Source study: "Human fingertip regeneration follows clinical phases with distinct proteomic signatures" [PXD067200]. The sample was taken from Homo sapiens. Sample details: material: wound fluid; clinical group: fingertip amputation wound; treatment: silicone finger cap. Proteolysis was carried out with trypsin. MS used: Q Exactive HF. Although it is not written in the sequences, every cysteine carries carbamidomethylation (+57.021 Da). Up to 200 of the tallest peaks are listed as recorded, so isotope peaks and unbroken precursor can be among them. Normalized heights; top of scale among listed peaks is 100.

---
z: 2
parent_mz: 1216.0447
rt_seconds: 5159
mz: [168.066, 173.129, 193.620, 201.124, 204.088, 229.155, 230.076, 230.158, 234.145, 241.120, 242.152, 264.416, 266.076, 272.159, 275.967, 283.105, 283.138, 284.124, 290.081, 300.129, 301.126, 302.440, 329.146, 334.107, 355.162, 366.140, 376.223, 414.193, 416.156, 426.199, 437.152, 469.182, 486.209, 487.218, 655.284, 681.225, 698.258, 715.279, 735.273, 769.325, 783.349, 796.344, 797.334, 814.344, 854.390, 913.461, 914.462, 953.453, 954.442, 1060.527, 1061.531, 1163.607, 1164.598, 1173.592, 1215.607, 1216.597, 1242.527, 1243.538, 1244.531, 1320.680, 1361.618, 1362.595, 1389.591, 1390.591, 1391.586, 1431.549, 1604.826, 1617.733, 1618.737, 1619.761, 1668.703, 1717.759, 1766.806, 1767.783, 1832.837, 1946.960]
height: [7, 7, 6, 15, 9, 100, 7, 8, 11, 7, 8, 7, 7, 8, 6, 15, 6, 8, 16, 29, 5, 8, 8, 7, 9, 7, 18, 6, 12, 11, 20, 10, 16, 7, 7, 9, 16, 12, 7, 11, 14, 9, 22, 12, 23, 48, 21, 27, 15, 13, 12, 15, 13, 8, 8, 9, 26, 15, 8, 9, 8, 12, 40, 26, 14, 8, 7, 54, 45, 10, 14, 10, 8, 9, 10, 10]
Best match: NGQWNDVPCSTSHLAVCEFPI, probability 90%
PTMs: only the fixed ones; Chemical formula: C105H155N29O34S2; Precursor mass error: +0.7 ppm; Share of listed intensity explained: 36%; Backbone bonds with an ion: 7 of 20; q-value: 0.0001; Protein: Mannose-binding protein C (MBL2, P11226); Protein positions: 228-248; Neutral mass: 2430.075 Da; Residues whose order the peaks leave open: N1-Q3, N5-D6, P8-V16, C17-E18, P20-I21
Fragment ions: 229.155 y2, 376.223 y3, 1617.733 y14, 300.129 b3, 486.209 b4, 715.279 b6, 814.344 b7, 1766.806 b16, 283.105 b3-NH3, 469.182 b4-NH3, 698.258 b6-NH3, 796.344 b7-H2O, 329.146 internal-NDV, 416.156 internal-WND, 426.199 internal-NDVP, 437.152 internal-CEF, 230.158 y2 M+1, 1618.737 y14 M+1